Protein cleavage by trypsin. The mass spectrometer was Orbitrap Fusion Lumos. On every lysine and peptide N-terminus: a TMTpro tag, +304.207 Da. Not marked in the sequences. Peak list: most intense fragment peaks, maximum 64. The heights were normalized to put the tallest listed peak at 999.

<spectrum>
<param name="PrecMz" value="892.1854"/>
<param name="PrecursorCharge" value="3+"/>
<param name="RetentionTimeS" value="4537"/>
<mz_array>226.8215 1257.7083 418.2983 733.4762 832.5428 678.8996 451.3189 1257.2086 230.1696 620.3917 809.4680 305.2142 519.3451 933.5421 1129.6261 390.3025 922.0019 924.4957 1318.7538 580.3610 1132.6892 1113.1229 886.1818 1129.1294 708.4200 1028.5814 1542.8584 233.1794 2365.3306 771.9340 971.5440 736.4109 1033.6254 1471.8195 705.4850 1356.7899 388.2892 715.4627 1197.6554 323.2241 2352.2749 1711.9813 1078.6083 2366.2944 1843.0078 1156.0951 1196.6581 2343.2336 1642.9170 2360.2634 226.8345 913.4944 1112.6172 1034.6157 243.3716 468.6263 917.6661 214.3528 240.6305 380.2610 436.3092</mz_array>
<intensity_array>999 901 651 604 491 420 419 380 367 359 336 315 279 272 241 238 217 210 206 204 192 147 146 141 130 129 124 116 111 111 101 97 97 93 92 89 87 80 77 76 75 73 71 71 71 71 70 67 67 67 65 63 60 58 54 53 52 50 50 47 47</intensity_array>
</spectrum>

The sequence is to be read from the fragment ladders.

For the precursor at m/z 892.1854 in charge state 3+, the neutral mass is 2673.534 Da.

Starting from water plus a proton (19.018), the y series reads from the C-terminus:
y1 451.3189: +432.3011 = K(+304.21)
y2 580.3610: +129.0421 = E
y3 708.4200: +128.0590 = Q
y4 809.4680: +101.0480 = T
y5 924.4957: +115.0277 = D
y6 1356.7899: +432.2942 = K(+304.21)
y7 1471.8195: +115.0296 = D
y8 1542.8584: +71.0389 = A
y(n) 1843.0078: +300.1494 = unidentified residues
Going from the last y ion to the whole peptide (MH+): 831.53 = unidentified residues

b series, read from the N-terminus, beginning at a proton (1.007):
b1 418.2983: +417.2910 = L/I with the terminal +304.21
b2 519.3451: +101.0468 = T
b3 620.3917: +101.0466 = T
b4 733.4762: +113.0845 = L/I
b5 832.5428: +99.0666 = V
b7 1033.6254: +201.0826 = a gap that may be N + S (this step gives no order)
b8 1132.6892: +99.0638 = V
b(n) 1318.7538: +186.0646 = a gap that may be W, or A + D, or E + G (this step gives no order)

From these steps alone: LTTLV[201.0826 Da]VADKDTQEK. I and L are not distinguished.

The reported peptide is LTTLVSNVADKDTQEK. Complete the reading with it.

SN weighs 201.075, for the gap of 201.0826.
The whole peptide comes to 2673.537 Da, against 2673.534 measured.

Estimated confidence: almost certain, 99%
What each peak is: cleaved tag (305.21) | a1 (390.30) | b1 (418.30) | y1 (451.32) | b2 (519.35) | y2 (580.36) | b3 (620.39) | y6++ (678.90) | a4 (705.49) | y3 (708.42) | b4-H2O (715.46) | b4 (733.48) | y7++ (736.41) | y8++ (771.93) | y4 (809.47) | b5 (832.54) | parent-H2O+++ (886.18) | y11-NH3++ (913.49) | y11++ (922.00) | y5 (924.50) | b12++ (933.54) | y12++ (971.54) | b7 (1033.63) | y14++ (1078.61) | b15++ (1112.62) | b15++ isotope (1113.12) | y15++ (1129.13) | y15++ isotope (1129.63) | b8 (1132.69) | b10 (1318.75) | y6 (1356.79) | y7 (1471.82) | y8 (1542.86) | y11 (1843.01)